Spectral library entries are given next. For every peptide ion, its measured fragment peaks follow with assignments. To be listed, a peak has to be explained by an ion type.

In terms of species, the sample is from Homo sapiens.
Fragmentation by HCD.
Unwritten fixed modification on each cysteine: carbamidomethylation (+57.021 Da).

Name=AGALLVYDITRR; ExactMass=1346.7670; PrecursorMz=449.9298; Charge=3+
m/z	Relative	assignment
518.30	100.0	y_8(2+)
461.76	63.3	y_7(2+)
638.87	44.2	y_11(2+)
175.12	42.9	y_1
574.84	38.9	y_9(2+)
273.18	37.1	y_4(2+)
412.22	34.6	y_6(2+)
806.41	34.4	y_6-NH3
200.10	31.7	b_3
643.35	29.2	y_5-NH3
129.07	29.0	b_2
185.16	22.9	int(LV-CO)
610.36	22.0	y_10(2+)
242.15	20.9	int(GAL)
157.13	18.9	int(AL-CO)
905.48	17.7	y_7-NH3
823.44	16.1	y_6
199.18	15.5	int(LL-CO)
545.35	14.8	y_4
227.18	12.5	int(LL)
185.13	12.1	int(AL)
136.08	11.3	Y immonium
285.19	11.3	a_4
213.16	11.1	int(LV)
528.32	9.9	y_4-NH3
922.51	9.1	y_7
313.19	8.6	b_4
355.23	8.0	int(GALL)
660.38	7.1	y_5
298.21	6.9	int(ALL)
1018.57	6.1	y_8-NH3
415.24	5.6	y_3-NH3
//
Confidence in the match: firm, 99%